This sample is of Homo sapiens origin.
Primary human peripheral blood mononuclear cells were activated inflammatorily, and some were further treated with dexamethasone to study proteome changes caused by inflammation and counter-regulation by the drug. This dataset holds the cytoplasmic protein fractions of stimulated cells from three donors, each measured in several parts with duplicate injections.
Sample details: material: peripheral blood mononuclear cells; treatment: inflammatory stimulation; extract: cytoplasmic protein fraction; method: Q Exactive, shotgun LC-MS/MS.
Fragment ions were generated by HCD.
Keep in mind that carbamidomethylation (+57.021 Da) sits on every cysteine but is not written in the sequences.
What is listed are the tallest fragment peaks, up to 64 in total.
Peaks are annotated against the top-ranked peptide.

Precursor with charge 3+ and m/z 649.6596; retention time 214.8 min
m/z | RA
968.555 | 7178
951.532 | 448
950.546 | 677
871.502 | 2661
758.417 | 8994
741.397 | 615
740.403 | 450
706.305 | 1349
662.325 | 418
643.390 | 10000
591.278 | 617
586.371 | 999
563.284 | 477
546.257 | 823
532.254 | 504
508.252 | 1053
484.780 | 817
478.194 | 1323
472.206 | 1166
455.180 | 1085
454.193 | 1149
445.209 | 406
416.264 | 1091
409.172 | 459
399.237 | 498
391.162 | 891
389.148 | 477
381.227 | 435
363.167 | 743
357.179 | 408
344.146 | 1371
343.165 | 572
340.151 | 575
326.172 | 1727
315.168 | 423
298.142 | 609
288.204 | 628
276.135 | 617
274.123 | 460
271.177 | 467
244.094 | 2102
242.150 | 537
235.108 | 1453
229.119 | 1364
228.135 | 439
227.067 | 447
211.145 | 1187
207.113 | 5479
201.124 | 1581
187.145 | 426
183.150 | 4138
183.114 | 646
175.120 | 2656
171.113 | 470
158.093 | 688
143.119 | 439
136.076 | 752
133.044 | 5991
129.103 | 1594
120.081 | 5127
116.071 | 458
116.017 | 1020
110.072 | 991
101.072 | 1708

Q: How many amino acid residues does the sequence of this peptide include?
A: 17 amino acid residues.

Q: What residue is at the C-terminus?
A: Arginine [R].

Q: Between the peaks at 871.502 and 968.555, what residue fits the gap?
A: The spacing of 97.053 matches proline (P), whose residue mass is 97.053.

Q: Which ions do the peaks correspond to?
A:
immonium Q	101.072
immonium F	120.081
immonium C(cam)	133.044
GI-CO internal	143.119
y1-NH3	158.093
GI internal	171.113
y1	175.120
PL-CO internal	183.150
DL-CO internal	201.124
a2	207.113
PL internal	211.145
GGI internal	228.135
DL internal	229.119
b2	235.108
IQ internal	242.150
QD internal	244.094
y2-NH3	271.177
LC internal	274.123
FQ internal	276.135
y2	288.204
PLD internal	326.172
DLD internal	344.146
QDL internal	357.179
b3	363.167
DLC internal	389.148
FQD internal	391.162
y3-NH3	399.237
y3	416.264
QDLD internal	472.206
b4	478.194
y9^2	484.780
a5	563.284
y5	586.371
b5	591.278
y6	643.390
b6	706.305
y7-H2O	740.403
y7-NH3	741.397
y7	758.417
y8	871.502
y9-H2O	950.546
y9-NH3	951.532
y9	968.555

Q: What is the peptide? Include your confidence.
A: SFQDLDLCPLDGGIQLR
Probability: 99%
Other possibilities: nothing close

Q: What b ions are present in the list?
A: b2, b3, b4, b5 and b6.